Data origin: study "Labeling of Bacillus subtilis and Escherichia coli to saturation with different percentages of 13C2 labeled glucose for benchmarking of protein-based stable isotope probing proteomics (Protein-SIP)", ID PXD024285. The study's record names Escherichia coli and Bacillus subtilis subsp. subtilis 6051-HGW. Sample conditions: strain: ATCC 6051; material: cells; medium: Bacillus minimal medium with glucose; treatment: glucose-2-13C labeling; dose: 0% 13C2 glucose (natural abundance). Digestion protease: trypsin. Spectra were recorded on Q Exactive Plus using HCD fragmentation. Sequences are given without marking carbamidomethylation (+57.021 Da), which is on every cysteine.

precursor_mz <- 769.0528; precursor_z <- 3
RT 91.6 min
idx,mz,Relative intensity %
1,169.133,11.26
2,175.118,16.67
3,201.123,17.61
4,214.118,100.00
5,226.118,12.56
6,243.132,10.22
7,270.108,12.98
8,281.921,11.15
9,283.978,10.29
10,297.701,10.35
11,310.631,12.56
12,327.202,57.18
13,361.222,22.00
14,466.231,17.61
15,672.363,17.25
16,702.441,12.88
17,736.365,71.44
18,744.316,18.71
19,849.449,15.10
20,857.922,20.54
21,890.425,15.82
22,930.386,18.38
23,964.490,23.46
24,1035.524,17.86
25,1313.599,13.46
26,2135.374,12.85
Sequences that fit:
1. VNIVTPDGPVYDADIEM(+15.99)VSVR (90%)
Mods: oxidation on M17
Theoretical neutral mass: 2304.1308 Da
Precursor mass error: +2.5 ppm
Protein match: ATP synthase epsilon chain (atpC, P37812)
Protein's organism: Bacillus subtilis
Residues the ladder does not order: V1-N2, V4-V10, Y11-D12, E16-V18, S19-V20
Fragment assignments: b2+ (214.118), y6+ (736.365), b3+ (327.202), y8+ (964.490), y3+ (361.222), y9+ (1035.524), VT internal (201.123), PDGPV internal (466.231), y6-CH4SO+ (672.363), y1+ (175.118), y7+ (849.449), y11+ (1313.599), PDG internal (270.108), IE internal (243.132)